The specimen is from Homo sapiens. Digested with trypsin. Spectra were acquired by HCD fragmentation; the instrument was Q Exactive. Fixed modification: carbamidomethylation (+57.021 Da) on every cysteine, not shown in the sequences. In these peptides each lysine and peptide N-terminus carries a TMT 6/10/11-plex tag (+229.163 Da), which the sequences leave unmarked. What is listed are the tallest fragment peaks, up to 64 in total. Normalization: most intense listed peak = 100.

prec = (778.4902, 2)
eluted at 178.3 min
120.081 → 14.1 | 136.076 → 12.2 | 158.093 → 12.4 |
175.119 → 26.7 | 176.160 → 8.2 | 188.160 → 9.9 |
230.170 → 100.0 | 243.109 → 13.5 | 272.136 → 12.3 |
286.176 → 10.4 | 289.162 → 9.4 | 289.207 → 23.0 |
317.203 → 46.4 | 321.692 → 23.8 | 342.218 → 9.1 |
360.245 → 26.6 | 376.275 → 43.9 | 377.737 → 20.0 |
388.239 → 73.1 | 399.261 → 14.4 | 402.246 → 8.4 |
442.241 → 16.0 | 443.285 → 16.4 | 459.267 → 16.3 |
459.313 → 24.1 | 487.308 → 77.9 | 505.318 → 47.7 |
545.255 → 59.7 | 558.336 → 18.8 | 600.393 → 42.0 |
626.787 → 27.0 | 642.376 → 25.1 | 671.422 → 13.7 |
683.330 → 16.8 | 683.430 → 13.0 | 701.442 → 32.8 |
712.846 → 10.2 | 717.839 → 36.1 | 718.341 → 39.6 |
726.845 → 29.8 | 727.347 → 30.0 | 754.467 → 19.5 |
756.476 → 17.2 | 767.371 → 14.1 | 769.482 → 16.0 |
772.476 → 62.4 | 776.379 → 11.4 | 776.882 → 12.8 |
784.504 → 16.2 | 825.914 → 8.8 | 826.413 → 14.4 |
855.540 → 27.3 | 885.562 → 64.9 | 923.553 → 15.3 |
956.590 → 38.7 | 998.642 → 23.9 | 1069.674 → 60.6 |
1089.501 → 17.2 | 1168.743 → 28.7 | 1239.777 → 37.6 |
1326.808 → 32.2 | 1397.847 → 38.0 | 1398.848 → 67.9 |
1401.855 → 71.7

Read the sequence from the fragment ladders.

Precursor m/z = 778.4902, charge = 2+, neutral mass = 1554.966 Da.

y series read C-terminus first; origin at water plus a proton (19.018):
y1 175.119: +156.101 = R
y(n) 289.162: +114.043 = maybe N, or G + G
y(n) 402.246: +113.084 = L/I
y(n) 459.267: +57.021 = G
y(n) 558.336: +99.069 = V
y(n) 671.422: +113.086 = L/I
y(n) 784.504: +113.082 = L/I
y(n) 855.540: +71.036 = A
y(n) 956.590: +101.050 = T
y(n) 1069.674: +113.084 = L/I
y(n) 1168.743: +99.069 = V
y(n) 1239.777: +71.034 = A
MH+ minus the last y ion: 316.20 = S with the terminal +229.16

The b-ion series, read from the N-terminus, with a start of 1.007 (one proton):
b1 317.203: +316.196 = S with the terminal +229.16
b2 388.239: +71.036 = A
b3 487.308: +99.069 = V
b4 600.393: +113.085 = L/I
b5 701.442: +101.049 = T
b6 772.476: +71.034 = A
b7 885.562: +113.086 = L/I
b8 998.642: +113.080 = L/I

Sequence with mass gaps: SAVLTALLVGL<114.043>R. L is written for L/I.

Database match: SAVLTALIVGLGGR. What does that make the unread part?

114.043 Da is GG, whose residues add up to 114.043.
Peptide mass: 1554.966 Da (calculated).

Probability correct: 99%
Identified fragments: 230.170 -> intact tag, 487.308 -> b3+, 388.239 -> b2+, 885.562 -> b7+, 772.476 -> b6+, 1069.674 -> y11+, 317.203 -> b1+, 600.393 -> b4+, 956.590 -> y10+, 1239.777 -> y13+, 701.442 -> b5+, 1168.743 -> y12+, 855.540 -> y9+, 175.119 -> y1+, 360.245 -> a2+, 459.313 -> a3+, 998.642 -> b8+, 289.207 -> a1+, 754.467 -> b6-H2O+, 558.336 -> y6+, 459.267 -> y5+, 784.504 -> y8+, 442.241 -> y5-NH3+, 769.482 -> p-H2O++, 399.261 -> int(LTAL), 671.422 -> y7+, 683.430 -> b5-H2O+, 158.093 -> y1-NH3+, 272.136 -> y3-NH3+, 286.176 -> int(LTA), 289.162 -> y3+, 402.246 -> y4+